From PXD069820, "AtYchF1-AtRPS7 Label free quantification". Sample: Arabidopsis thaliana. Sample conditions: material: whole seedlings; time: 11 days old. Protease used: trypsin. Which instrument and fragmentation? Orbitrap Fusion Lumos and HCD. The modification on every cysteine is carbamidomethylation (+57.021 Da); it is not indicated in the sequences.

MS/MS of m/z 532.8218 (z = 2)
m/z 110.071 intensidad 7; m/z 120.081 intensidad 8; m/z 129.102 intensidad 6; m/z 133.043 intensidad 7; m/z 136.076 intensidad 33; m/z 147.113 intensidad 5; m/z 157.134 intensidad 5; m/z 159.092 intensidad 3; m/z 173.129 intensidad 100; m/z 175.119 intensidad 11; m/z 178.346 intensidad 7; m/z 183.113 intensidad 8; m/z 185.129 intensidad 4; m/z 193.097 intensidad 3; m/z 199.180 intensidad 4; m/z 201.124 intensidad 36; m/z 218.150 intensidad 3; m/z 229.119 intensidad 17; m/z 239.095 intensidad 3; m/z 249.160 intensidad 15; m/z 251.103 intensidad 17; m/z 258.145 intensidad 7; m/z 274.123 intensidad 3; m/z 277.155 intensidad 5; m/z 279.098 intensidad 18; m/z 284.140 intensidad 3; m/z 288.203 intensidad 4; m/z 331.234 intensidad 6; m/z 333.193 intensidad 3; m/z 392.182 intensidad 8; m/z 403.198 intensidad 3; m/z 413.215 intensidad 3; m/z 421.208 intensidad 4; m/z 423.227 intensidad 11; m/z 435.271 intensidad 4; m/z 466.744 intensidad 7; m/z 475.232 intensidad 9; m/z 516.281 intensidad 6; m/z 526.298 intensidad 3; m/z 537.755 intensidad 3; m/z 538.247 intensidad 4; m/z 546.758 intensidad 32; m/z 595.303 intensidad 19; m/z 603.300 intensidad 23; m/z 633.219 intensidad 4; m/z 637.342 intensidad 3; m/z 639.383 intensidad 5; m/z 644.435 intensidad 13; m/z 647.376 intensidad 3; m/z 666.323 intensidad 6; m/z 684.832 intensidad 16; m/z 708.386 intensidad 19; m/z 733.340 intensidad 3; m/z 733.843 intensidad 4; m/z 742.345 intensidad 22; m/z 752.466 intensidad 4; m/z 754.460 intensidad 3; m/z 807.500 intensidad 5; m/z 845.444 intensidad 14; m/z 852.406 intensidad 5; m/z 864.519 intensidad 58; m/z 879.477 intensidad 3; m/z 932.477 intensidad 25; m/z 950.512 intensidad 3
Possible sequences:
1) SIGYISLLAK	99%
Modified residues: none | Theoretical neutral mass: 1063.6277 Da | Matched intensity: 45% | Backbone bonds with an ion: 6 of 9 | Observed mass: 1063.629 Da | Cleavage: one end was not made by the enzyme
Assignments:
m/z 110.071 intensidad 7 (unknown); m/z 120.081 intensidad 8 (unknown); m/z 129.102 intensidad 6 (y1-H2O+); m/z 133.043 intensidad 7 (unknown); m/z 136.076 intensidad 33 (imm. Y); m/z 147.113 intensidad 5 (y1+); m/z 157.134 intensidad 5 (int LA-CO); m/z 159.092 intensidad 3 (unknown); m/z 173.129 intensidad 100 (a2+); m/z 175.119 intensidad 11 (unknown); m/z 178.346 intensidad 7 (unknown); m/z 183.113 intensidad 8 (b2-H2O+); m/z 185.129 intensidad 4 (int LA); m/z 193.097 intensidad 3 (unknown); m/z 199.180 intensidad 4 (unknown); m/z 201.124 intensidad 36 (b2+); m/z 218.150 intensidad 3 (y2+); m/z 229.119 intensidad 17 (unknown); m/z 239.095 intensidad 3 (unknown); m/z 249.160 intensidad 15 (int YI-CO); m/z 251.103 intensidad 17 (unknown); m/z 258.145 intensidad 7 (b3+); m/z 274.123 intensidad 3 (unknown); m/z 277.155 intensidad 5 (int YI); m/z 279.098 intensidad 18 (unknown); m/z 284.140 intensidad 3 (unknown); m/z 288.203 intensidad 4 (unknown); m/z 331.234 intensidad 6 (y3+); m/z 333.193 intensidad 3 (unknown); m/z 392.182 intensidad 8 (unknown); m/z 403.198 intensidad 3 (b4-H2O+); m/z 413.215 intensidad 3 (unknown); m/z 421.208 intensidad 4 (b4+); m/z 423.227 intensidad 11 (unknown); m/z 435.271 intensidad 4 (unknown); m/z 466.744 intensidad 7 (unknown); m/z 475.232 intensidad 9 (unknown); m/z 516.281 intensidad 6 (b5-H2O+); m/z 526.298 intensidad 3 (unknown); m/z 537.755 intensidad 3 (unknown); m/z 538.247 intensidad 4 (unknown); m/z 546.758 intensidad 32 (unknown); m/z 595.303 intensidad 19 (unknown); m/z 603.300 intensidad 23 (unknown); m/z 633.219 intensidad 4 (unknown); m/z 637.342 intensidad 3 (unknown); m/z 639.383 intensidad 5 (unknown); m/z 644.435 intensidad 13 (y6+); m/z 647.376 intensidad 3 (unknown); m/z 666.323 intensidad 6 (unknown); m/z 684.832 intensidad 16 (unknown); m/z 708.386 intensidad 19 (unknown); m/z 733.340 intensidad 3 (unknown); m/z 733.843 intensidad 4 (unknown); m/z 742.345 intensidad 22 (unknown); m/z 752.466 intensidad 4 (unknown); m/z 754.460 intensidad 3 (unknown); m/z 807.500 intensidad 5 (y7+); m/z 845.444 intensidad 14 (unknown); m/z 852.406 intensidad 5 (unknown); m/z 864.519 intensidad 58 (y8+); m/z 879.477 intensidad 3 (unknown); m/z 932.477 intensidad 25 (unknown); m/z 950.512 intensidad 3 (unknown)